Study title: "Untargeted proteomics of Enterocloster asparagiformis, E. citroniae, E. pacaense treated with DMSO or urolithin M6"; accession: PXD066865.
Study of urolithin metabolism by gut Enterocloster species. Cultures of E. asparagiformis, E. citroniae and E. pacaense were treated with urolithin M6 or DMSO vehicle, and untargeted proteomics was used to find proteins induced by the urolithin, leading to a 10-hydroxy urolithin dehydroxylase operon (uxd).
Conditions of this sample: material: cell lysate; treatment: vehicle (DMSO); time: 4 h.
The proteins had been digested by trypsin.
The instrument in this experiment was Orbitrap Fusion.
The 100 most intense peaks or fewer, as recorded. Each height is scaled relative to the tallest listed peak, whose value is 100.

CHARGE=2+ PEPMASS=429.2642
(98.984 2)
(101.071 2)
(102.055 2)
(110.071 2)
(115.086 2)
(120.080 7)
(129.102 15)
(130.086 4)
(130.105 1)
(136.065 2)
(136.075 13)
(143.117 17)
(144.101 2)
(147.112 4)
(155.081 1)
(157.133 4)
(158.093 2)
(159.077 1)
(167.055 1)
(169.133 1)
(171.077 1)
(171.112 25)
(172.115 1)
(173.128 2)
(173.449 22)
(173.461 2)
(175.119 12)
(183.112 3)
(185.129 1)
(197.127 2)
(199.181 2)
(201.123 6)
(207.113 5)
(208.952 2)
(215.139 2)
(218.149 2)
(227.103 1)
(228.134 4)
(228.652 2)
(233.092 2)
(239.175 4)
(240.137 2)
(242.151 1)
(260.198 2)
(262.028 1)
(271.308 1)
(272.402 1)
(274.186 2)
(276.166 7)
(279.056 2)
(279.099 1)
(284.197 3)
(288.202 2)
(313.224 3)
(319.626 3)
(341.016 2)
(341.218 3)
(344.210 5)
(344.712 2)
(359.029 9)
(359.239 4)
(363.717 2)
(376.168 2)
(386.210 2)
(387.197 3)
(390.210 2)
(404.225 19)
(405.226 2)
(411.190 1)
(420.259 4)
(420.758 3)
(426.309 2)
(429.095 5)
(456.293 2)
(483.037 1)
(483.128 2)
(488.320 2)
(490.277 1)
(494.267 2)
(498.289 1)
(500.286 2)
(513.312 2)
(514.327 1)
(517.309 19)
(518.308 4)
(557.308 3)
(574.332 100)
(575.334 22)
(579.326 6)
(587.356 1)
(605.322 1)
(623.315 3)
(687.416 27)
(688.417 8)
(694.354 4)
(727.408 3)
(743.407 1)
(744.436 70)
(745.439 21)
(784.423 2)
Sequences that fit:
1) LGLGLQTR | near certain, 99%
Modified residues: none | Precursor mass error: +0.9 ppm | Explained intensity: 66% | Backbone bonds with an ion: 7 of 7 | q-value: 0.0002 | Neutral mass: 856.514 Da
Peak assignments: 101.071 Q immonium; 143.117 a2; 158.093 y1-NH3; 171.112 b2; 172.115 b2 iso1; 175.119 y1; 228.134 int(GLG); 242.151 int(LQ); 276.166 y2; 284.197 b3; 313.224 a4; 341.218 b4; 344.210 y6 2+; 344.712 y6 2+ iso1; 363.717 y7-H2O 2+; 386.210 y3-H2O; 387.197 y3-NH3; 404.225 y3; 405.226 y3 iso1; 420.259 precursor-H2O 2+; 420.758 precursor-H2O 2+ iso1; 500.286 y4-NH3; 517.309 y4; 518.308 y4 iso1; 557.308 y5-NH3; 574.332 y5; 575.334 y5 iso1; 687.416 y6; 688.417 y6 iso1; 727.408 y7-NH3; 744.436 y7; 745.439 y7 iso1